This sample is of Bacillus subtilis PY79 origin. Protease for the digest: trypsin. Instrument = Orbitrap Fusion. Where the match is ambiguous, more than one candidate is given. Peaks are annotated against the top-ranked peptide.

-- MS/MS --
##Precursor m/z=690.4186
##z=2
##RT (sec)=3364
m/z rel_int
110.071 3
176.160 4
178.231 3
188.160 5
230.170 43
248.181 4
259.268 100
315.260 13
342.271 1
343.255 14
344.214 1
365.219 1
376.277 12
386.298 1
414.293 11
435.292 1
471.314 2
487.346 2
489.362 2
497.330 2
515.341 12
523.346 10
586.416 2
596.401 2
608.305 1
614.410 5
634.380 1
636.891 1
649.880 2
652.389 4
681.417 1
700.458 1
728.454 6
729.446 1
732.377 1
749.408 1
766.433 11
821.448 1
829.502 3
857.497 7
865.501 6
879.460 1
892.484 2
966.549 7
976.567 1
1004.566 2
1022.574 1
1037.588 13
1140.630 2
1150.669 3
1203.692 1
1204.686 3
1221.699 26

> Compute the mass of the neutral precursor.
Evaluating 2 × (m/z − 1.00728) gives 1378.823 Da.

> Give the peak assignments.
376.277: y1 +K(tmt)
523.346: y2 +F
652.389: y3 +E
766.433: y4 +N
865.501: y5 +V
966.549: y6 +T
1037.588: y7 +A
343.255: b1 +(tmt)-I
414.293: b2 +A
515.341: b3 +T
614.410: b4 +V
728.454: b5 +N
857.497: b6 +E
1004.566: b7 +F
634.380: y3-H2O
749.408: y4-NH3
497.330: b3-H2O
596.401: b4-H2O
315.260: a1
386.298: a2
487.346: a3
586.416: a4
700.458: a5
829.502: a6
976.567: a7
681.417: precursor-H2O 2+
230.170: intact tag

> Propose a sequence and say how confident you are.
(tmt)-IATVNEFK(tmt) - 99%

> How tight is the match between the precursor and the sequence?
The calculated m/z comes out at 690.4186, for an error of 0.0 ppm.

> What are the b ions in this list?
b1, b2, b3, b4, b5, b6 and b7.